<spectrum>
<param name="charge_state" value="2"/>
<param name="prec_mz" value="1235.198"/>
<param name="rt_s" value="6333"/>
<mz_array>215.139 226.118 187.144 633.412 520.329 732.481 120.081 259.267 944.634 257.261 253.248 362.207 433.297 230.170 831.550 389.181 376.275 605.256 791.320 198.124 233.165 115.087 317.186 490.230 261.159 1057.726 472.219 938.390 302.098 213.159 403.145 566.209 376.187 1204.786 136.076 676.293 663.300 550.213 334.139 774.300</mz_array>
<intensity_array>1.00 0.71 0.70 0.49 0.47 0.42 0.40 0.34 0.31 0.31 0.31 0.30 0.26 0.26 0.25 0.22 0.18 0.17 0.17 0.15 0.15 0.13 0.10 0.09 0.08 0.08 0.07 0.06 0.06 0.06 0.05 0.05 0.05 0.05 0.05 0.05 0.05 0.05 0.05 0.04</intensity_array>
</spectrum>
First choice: TLFLPQYTDADFILVVLSGK[TMT6plex], 50% / TIFLPQYTDADFILVVLSGK[TMT6plex], 50%
Neutral mass: 2468.381 Da
Annotation for the leading candidate: y1 = 376.275, y2 = 433.297, y3 = 520.329, y4 = 633.412, y5 = 732.481, y6 = 831.550, y7 = 944.634, y8 = 1057.726, y9 = 1204.786, b2 = 215.139, b3 = 362.207, a2 = 187.144, PQ-CO internal = 198.124, LV internal = 213.159, PQ internal = 226.118, LF-CO internal = 233.165, LF internal = 261.159, DAD internal = 302.098, ADF internal = 334.139, DFI internal = 376.187, PQY internal = 389.181, TDAD internal = 403.145, PQYT internal = 490.230, PQYTD internal = 605.256, PQYTDA internal = 676.293, imm F = 120.081, imm Y = 136.076, intact tag = 230.170

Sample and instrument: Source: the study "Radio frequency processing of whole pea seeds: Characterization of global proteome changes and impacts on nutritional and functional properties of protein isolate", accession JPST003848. Sample from Lathyrus oleraceus subsp. oleraceus. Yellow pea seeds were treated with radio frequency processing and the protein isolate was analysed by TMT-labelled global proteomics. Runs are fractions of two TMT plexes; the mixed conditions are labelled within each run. Recorded for this sample: material: seed protein isolate. The digestion used trypsin. MS used: Q Exactive.